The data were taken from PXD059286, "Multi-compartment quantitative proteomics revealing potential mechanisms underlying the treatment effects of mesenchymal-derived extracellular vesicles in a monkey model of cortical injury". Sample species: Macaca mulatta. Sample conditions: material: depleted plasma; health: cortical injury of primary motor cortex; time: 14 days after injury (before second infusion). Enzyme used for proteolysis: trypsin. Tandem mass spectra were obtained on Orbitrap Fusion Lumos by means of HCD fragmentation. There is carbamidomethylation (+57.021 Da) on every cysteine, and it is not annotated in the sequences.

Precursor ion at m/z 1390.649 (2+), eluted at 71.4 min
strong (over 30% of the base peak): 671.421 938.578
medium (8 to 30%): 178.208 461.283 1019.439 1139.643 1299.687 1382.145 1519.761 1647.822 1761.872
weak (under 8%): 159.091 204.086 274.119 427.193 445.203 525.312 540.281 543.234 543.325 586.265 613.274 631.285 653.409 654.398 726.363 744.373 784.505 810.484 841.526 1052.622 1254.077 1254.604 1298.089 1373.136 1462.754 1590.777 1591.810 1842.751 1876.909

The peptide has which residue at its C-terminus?
Lysine (K)

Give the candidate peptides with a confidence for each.
WSGQTAICDNGAGYCSNPGIPIGTRK
Estimated confidence: 99%
Alternatives: none found

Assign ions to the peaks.
159.091 immonium W
274.119 b2
461.283 y4
525.312 internal PIGTR
613.274 b6-H2O
631.285 b6
653.409 y6-H2O
654.398 y6-NH3
671.421 y6
726.363 b7-H2O
744.373 b7
784.505 y7
841.526 y8
938.578 y9
1019.439 b9
1052.622 y10
1139.643 y11
1254.077 y24^2
1299.687 y12
1382.145 precursor-NH3^2
1462.754 y13
1519.761 y14
1647.822 y16
1761.872 y17
1876.909 y18

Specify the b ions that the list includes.
b2, b6, b7 and b9.